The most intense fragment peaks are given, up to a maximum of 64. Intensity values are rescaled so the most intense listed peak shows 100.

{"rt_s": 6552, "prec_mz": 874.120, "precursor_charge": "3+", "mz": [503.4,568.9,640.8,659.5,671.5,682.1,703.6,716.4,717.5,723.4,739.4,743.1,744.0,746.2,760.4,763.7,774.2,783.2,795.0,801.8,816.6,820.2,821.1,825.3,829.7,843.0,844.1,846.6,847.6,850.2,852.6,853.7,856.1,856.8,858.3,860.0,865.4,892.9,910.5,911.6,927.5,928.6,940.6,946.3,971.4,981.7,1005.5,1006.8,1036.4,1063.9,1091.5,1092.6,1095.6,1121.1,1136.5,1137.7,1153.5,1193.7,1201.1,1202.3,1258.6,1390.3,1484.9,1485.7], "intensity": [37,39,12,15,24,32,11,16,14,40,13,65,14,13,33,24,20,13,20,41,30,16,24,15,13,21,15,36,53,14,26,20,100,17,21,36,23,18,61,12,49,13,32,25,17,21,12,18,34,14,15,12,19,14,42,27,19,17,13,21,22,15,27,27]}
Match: (tmt)-HGNGQPANMPEYNAPALLELVR (90%)
Formula: C112[13C]4H183N32[15N]O34S | Calculated monoisotopic mass: 2619.3430 Da | Matched intensity: 40% | Source protein: Angiomotin-like protein 1 (AMOTL1, Q8IY63) | Position in protein: 650-671 | Organism: Homo sapiens
Identified fragments:
* 856.1 = b14++
* 743.1 = y13++
* 910.5 = y8
* 1136.5 = b9
* 723.4 = b5
* 568.9 = b9++
* 503.4 = b8++
* 682.1 = b11++
* 1484.9 = y13
* 1137.7 = b9 13C
* 1485.7 = y13 13C
* 763.7 = b12++
* 865.4 = y15++
* 1258.6 = y11
* 981.7 = y9
* 1095.6 = y10
* 911.6 = y8 13C
* 1005.5 = b8

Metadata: This one is from Homo sapiens. Experimental condition: fraction: 5. The proteins had been digested by trypsin. Spectra from Orbitrap Fusion Lumos, fragmentation method CID. Fragment masses are of low resolution, good to about 0.5 m/z.